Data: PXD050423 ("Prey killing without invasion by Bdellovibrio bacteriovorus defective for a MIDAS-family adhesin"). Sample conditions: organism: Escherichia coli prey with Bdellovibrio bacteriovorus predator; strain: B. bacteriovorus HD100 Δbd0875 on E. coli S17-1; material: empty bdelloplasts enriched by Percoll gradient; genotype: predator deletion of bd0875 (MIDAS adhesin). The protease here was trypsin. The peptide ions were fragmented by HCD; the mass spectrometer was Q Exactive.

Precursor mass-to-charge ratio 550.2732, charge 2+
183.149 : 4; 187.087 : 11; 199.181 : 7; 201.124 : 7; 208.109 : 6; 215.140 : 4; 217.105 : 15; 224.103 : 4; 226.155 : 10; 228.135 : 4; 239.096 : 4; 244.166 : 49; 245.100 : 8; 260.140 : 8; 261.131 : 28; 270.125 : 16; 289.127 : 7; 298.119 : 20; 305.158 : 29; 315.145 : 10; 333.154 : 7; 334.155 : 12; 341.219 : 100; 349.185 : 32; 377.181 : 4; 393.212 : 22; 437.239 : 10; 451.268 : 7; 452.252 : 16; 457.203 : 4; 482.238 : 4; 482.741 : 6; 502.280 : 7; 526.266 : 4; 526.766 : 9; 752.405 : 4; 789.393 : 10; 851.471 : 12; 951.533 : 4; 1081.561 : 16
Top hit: [-17.0265]-QWFWQPPK (90%)
Modified residues: cyclisation to pyroglutamate on the N-terminus
Calculated mass: 1098.5287 Da
Intensity explained: 40%
Bonds covered: 3 of 7
Measured neutral mass: 1098.532 Da
Fragment assignments:
183.149 : 4 = n/a; 187.087 : 11 = n/a; 199.181 : 7 = n/a; 201.124 : 7 = n/a; 208.109 : 6 = n/a; 215.140 : 4 = n/a; 217.105 : 15 = n/a; 224.103 : 4 = n/a; 226.155 : 10 = y2-H2O; 228.135 : 4 = n/a; 239.096 : 4 = n/a; 244.166 : 49 = y2; 245.100 : 8 = n/a; 260.140 : 8 = n/a; 261.131 : 28 = n/a; 270.125 : 16 = a2; 289.127 : 7 = n/a; 298.119 : 20 = b2; 305.158 : 29 = n/a; 315.145 : 10 = n/a; 333.154 : 7 = n/a; 334.155 : 12 = n/a; 341.219 : 100 = y3; 349.185 : 32 = n/a; 377.181 : 4 = n/a; 393.212 : 22 = n/a; 437.239 : 10 = n/a; 451.268 : 7 = y4-H2O; 452.252 : 16 = y4-NH3; 457.203 : 4 = n/a; 482.238 : 4 = n/a; 482.741 : 6 = n/a; 502.280 : 7 = n/a; 526.266 : 4 = n/a; 526.766 : 9 = n/a; 752.405 : 4 = n/a; 789.393 : 10 = n/a; 851.471 : 12 = n/a; 951.533 : 4 = n/a; 1081.561 : 16 = n/a